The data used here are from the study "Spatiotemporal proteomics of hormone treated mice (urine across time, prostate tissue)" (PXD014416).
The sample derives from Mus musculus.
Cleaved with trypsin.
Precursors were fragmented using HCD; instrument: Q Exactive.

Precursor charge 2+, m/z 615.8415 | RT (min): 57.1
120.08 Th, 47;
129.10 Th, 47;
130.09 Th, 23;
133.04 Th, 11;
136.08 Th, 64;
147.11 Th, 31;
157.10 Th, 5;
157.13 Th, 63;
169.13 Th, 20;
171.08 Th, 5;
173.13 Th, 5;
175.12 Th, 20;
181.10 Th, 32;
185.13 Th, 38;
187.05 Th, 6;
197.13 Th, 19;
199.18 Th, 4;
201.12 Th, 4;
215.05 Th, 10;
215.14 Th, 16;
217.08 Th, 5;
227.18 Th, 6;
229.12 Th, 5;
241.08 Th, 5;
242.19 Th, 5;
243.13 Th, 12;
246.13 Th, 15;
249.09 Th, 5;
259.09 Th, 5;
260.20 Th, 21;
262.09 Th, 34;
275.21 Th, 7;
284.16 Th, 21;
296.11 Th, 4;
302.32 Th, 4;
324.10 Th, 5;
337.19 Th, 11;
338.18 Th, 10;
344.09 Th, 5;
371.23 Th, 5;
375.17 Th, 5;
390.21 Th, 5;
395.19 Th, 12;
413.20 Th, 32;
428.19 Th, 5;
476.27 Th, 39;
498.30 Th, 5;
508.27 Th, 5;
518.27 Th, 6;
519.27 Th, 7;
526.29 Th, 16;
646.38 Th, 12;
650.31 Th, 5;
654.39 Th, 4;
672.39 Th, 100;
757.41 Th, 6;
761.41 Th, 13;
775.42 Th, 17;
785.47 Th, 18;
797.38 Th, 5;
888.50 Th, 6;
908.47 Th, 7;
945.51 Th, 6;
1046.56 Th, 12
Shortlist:
1) ALTC[Carbamidomethyl]IPVSELK - secure, 99%
Modified residues: carbamidomethylation on C4; Calculated mass: 1229.6690 Da; Cleavages seen: 7 of 10; Protein: Peptide-N(4)-(N-acetyl-beta-glucosaminyl)asparagine amidase (Ngly1, Q9JI78); Protein's organism: Mus musculus; Neutral mass: 1229.668 Da; Order not shown by the fragments: A1-L2, P6-V7, S8-E9
Fragment matches: 129.10 y1-H2O, 130.09 y1-NH3, 133.04 C(cam) immonium, 147.11 y1, 157.13 a2, 185.13 b2, 242.19 y2-H2O, 260.20 y2, 284.16 PVS internal, 371.23 y3-H2O, 375.17 LTC[Carbamidomethyl] internal, 413.20 PVSE internal, 428.19 b4-H2O, 476.27 y4, 526.29 PVSEL internal, 654.39 y6-H2O, 672.39 y6, 785.47 y7, 945.51 y8, 1046.56 y9